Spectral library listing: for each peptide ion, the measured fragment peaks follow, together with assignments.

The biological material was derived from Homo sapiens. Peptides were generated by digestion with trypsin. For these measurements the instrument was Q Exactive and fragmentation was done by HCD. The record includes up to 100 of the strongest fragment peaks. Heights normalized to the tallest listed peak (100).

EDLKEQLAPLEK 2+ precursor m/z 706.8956
101.072: 13 = Q immonium
102.057: 17 = a1
110.073: 44
120.083: 18
129.070: 7
129.104: 100 = y1-H2O
130.068: 6
130.088: 18 = y1-NH3
136.077: 24
141.103: 18
147.115: 48 = y1
156.079: 8
159.094: 9
169.100: 16
171.078: 7
175.122: 24
183.150: 7
185.095: 7
185.166: 15
201.127: 15
211.876: 8
213.090: 10
213.163: 10
227.109: 7
229.121: 12
231.101: 16
241.086: 12
242.190: 10
245.081: 19 = b2
252.113: 11
258.156: 17
259.100: 10
276.158: 20 = y2
298.146: 6
322.193: 12
340.189: 11 = int. PLE
385.192: 6
451.238: 9
468.262: 6
486.297: 65 = y4
508.765: 8
509.255: 9
522.268: 13
528.319: 24 = y9++
528.814: 7
543.251: 12
548.335: 21
557.338: 25 = y5
559.284: 9
570.325: 7
584.858: 27 = y10++
593.312: 23
597.292: 12 = b5-H2O
615.312: 9 = b5
642.362: 9 = y11++
663.348: 13
670.402: 13 = y6
670.836: 22
671.358: 10
679.330: 7
688.342: 12
689.353: 19
690.339: 9
697.371: 6
697.882: 42 = prec-H2O++
698.372: 23 = prec-NH3++
698.850: 6
700.336: 12
743.368: 7 = b6
755.375: 6
769.396: 15
781.444: 7 = y7-NH3
787.386: 6
793.434: 11
798.467: 19 = y7
799.409: 8
850.453: 13
856.465: 7 = b7
870.427: 7
873.444: 9
896.451: 9
909.491: 16 = y8-H2O
910.505: 8 = y8-NH3
927.518: 53 = y8
928.506: 23
965.476: 33
966.463: 18
969.519: 10
970.508: 11
986.510: 8
1015.512: 11
1016.512: 14
1017.530: 15
1055.616: 14 = y9
1066.528: 8
1096.525: 7
1153.564: 12
1242.610: 7
1243.616: 20
1244.599: 7
Match probability: 99%

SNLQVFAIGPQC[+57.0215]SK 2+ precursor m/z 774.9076
110.072: 8
116.071: 8
120.082: 33 = F immonium
129.103: 19 = y1-H2O
130.087: 10 = y1-NH3
136.077: 15
147.114: 18 = y1
171.078: 7
175.121: 16
185.057: 5 = b2-NH3
185.094: 7
185.166: 8
200.142: 7 = int. NL-CO
202.085: 70 = b2
212.105: 15
213.089: 16
213.162: 8
215.140: 11
219.081: 6
228.137: 15 = int. NL
229.122: 7
233.168: 39
234.145: 17 = y2
242.152: 25 = int. LQ
243.138: 8
260.199: 8
261.163: 6
262.151: 6
270.148: 6
271.142: 7
283.144: 25 = int. GPQ
284.142: 6
315.171: 34 = b3
321.159: 7
332.200: 11 = int. FAI
341.145: 15
358.166: 14
394.180: 18 = y3
412.183: 18
414.192: 7
426.204: 12 = b4-NH3
429.217: 5
436.210: 6
443.232: 21 = b4
471.257: 6
497.276: 9
525.274: 17 = b5-NH3
529.221: 6
533.312: 6
537.264: 9
542.306: 13 = b5
561.326: 9
611.302: 6
619.295: 34 = y5
620.309: 9
629.327: 6
636.313: 5
640.301: 7
645.321: 44
650.337: 11
651.333: 11
658.299: 6 = y6-H2O
672.344: 6 = b6-NH3
676.315: 100 = y6
689.359: 6
692.340: 6
742.380: 7
743.376: 9 = b7-NH3
745.394: 5
757.414: 12
759.404: 9
760.385: 7
765.372: 25
789.403: 42 = y7
790.393: 10
808.382: 8
860.441: 38 = y8
861.421: 17
862.414: 6
878.449: 18
879.433: 5
888.477: 46
926.435: 6
949.492: 18
978.484: 9
987.501: 25
989.484: 6
1006.490: 6
1007.507: 77 = y9
1009.487: 7
1019.521: 10
1060.524: 6
1077.564: 10
1090.530: 8
1091.531: 8
1106.581: 36 = y10
1192.577: 14
1217.607: 7 = y11-NH3
1234.648: 9 = y11
1289.629: 32
Match probability: 99%

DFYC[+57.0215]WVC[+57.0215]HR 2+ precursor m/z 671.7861
101.072: 17
102.056: 23
104.055: 9
110.073: 63 = H immonium
120.082: 41 = F immonium
129.104: 53
130.067: 15
130.089: 14
133.045: 14 = C(cam) immonium
136.077: 100 = Y immonium
147.115: 29
157.101: 14
158.096: 8 = y1-NH3
159.094: 13 = W immonium
169.136: 6
171.114: 7
173.132: 13
175.089: 7
175.121: 50 = y1
181.101: 12
185.096: 13
197.133: 7
199.184: 8
201.128: 13
209.102: 8
211.110: 6
215.142: 15
226.122: 8
227.110: 6
227.178: 8
228.138: 21
230.118: 12
235.111: 61 = a2
237.138: 8
243.142: 11
247.112: 6
251.156: 6
258.152: 7
261.161: 12
263.104: 42 = b2
312.183: 13 = y2
324.108: 10
327.135: 8
359.181: 8
389.247: 7
392.165: 10
410.178: 12
426.181: 10
450.298: 14
459.212: 13
468.232: 6
472.211: 36 = y3
473.225: 6
487.246: 7
488.323: 6
495.222: 6
502.312: 6
525.275: 8
540.745: 13 = y7++
541.267: 7
571.284: 35 = y4
572.298: 10
616.359: 8
627.883: 7
628.334: 7
643.317: 8
653.375: 12
654.361: 12
657.046: 8
657.387: 14
662.356: 12
662.880: 17
664.327: 11
666.338: 12
686.419: 6
711.374: 6
715.327: 6
721.954: 8
722.444: 11
743.453: 6
743.966: 6
750.370: 7
757.370: 59 = y5
763.388: 6
820.407: 8
873.485: 13
899.579: 9
917.394: 58 = y6
925.505: 8
933.491: 9
942.588: 13
945.578: 6
971.544: 9
986.572: 6
1070.499: 13
1080.468: 26 = y7
1082.516: 7
1117.632: 11
1157.658: 11
1185.673: 6
Match probability: 99%

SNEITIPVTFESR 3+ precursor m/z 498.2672
104.055: 7
110.073: 31
115.051: 6
115.088: 7
120.082: 82 = F immonium
121.084: 8 = F immonium M+1
129.104: 31
130.088: 16
136.077: 24
147.116: 32
169.135: 100
171.113: 7
175.121: 20 = y1
183.116: 13
183.151: 9
185.056: 7 = b2-NH3
185.167: 8
186.130: 6
187.148: 7
197.130: 59
201.125: 26
202.084: 13 = b2
212.061: 20
213.161: 9
215.140: 8
221.131: 9
228.136: 8
229.122: 34
235.110: 29
243.140: 7
244.091: 7
249.124: 7
260.197: 10
262.152: 14 = y2
265.111: 8
284.166: 8
310.183: 23
312.160: 10
326.179: 7
330.166: 7
331.125: 9 = b3
345.219: 32
385.690: 11
386.186: 10
391.196: 8 = y3
400.169: 14
409.215: 8 = y7-H2O++
416.218: 7
439.238: 7
463.791: 9
470.273: 7
504.350: 8
510.227: 12
512.211: 7
527.261: 11
538.259: 12 = y4
545.266: 7 = b5
554.252: 24
587.346: 14
639.311: 55 = y5
640.326: 20 = b6-H2O
667.332: 11
686.411: 24
731.484: 10
738.384: 13 = y6
768.387: 52
769.409: 11
799.500: 63
835.426: 23 = y7
865.397: 23
883.421: 69
884.404: 17
897.496: 16
898.532: 19
Match probability: 99%

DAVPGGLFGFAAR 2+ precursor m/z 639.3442
101.072: 8
102.056: 4
104.054: 2
110.073: 3
120.082: 13 = F immonium
121.283: 4
129.103: 3
131.120: 2
136.077: 5
141.104: 6
147.115: 2
155.120: 5
169.100: 13
173.131: 31
175.121: 13 = y1
177.105: 8
183.115: 8
185.169: 2
187.074: 4 = b2
187.111: 3
197.132: 3
198.090: 4
199.182: 2
201.126: 28
205.099: 4
215.144: 3
216.101: 8
225.128: 3
228.137: 2 = int. GGL
242.153: 7
243.136: 4
252.138: 10
270.148: 33
282.185: 8
288.157: 7
294.149: 3
300.199: 3
301.192: 3
311.175: 13 = int. VPGG
320.128: 4
329.186: 17
341.197: 2
355.241: 4
357.185: 2
365.223: 2
373.254: 4
380.199: 2
383.230: 13
396.716: 2
398.207: 6
410.245: 6
411.228: 13 = y8-NH3++
416.219: 5
428.257: 5
452.260: 3
462.260: 5
470.268: 2
485.249: 2
493.282: 3
496.776: 6 = y10++
497.265: 14
500.957: 2
511.294: 4
521.290: 2 = y5
524.319: 3
529.305: 3
537.306: 3
537.795: 3 = y11-NH3++
546.308: 46 = y11++
551.292: 3
568.302: 27
580.316: 3
595.844: 10
598.329: 5
608.295: 2
616.336: 3
664.371: 2
668.363: 3 = y6
672.301: 2
674.281: 2
681.388: 24
697.394: 2
711.410: 2
750.928: 5
792.438: 3
810.434: 26
828.494: 2
888.420: 3
889.438: 3
895.489: 3 = y9
917.498: 2
923.517: 15
992.549: 7 = y10
993.533: 3
994.557: 11
1074.572: 5
1075.504: 2
1091.609: 100 = y11
1190.676: 15
1303.770: 2
Match probability: 95%